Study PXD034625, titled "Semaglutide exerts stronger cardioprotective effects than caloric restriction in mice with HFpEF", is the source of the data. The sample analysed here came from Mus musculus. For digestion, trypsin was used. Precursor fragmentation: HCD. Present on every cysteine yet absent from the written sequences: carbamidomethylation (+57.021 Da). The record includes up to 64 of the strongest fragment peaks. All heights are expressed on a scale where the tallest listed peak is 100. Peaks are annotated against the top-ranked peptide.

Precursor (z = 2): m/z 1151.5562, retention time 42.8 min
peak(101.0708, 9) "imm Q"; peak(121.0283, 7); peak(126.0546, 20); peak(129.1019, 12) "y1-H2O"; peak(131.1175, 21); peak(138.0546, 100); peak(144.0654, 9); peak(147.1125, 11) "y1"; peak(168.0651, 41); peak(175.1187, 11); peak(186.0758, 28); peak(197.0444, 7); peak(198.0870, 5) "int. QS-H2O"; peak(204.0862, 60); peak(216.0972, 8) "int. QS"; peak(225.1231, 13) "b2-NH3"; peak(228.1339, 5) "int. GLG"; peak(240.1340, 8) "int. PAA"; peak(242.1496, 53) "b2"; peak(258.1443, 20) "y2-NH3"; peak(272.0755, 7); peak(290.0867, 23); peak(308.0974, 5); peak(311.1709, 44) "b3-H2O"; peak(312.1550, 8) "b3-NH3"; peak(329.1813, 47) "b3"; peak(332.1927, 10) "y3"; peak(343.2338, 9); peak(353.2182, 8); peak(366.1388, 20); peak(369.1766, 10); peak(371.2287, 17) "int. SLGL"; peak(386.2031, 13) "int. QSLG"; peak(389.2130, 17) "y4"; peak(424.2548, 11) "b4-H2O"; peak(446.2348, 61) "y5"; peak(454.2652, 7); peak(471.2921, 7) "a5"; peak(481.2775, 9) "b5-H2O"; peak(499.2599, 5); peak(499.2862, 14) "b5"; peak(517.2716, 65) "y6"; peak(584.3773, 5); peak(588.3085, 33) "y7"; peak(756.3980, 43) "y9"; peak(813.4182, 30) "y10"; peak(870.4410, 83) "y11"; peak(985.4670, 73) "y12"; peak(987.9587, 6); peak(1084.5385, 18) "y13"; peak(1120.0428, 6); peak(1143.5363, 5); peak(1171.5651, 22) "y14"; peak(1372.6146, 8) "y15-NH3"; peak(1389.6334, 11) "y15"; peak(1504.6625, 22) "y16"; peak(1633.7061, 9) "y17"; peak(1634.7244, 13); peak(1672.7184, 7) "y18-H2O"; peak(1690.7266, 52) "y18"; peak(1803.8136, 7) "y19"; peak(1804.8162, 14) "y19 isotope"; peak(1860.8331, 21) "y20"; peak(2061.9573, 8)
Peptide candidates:
* IQSLGLGEDW(diox)SVDGGPAAAGGGQK - strong, 90%
Molecular formula: C97H152N28O37
Mass error: +4.6 ppm
Bonds covered: 20 of 23
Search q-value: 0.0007
Observed mass: 2301.098 Da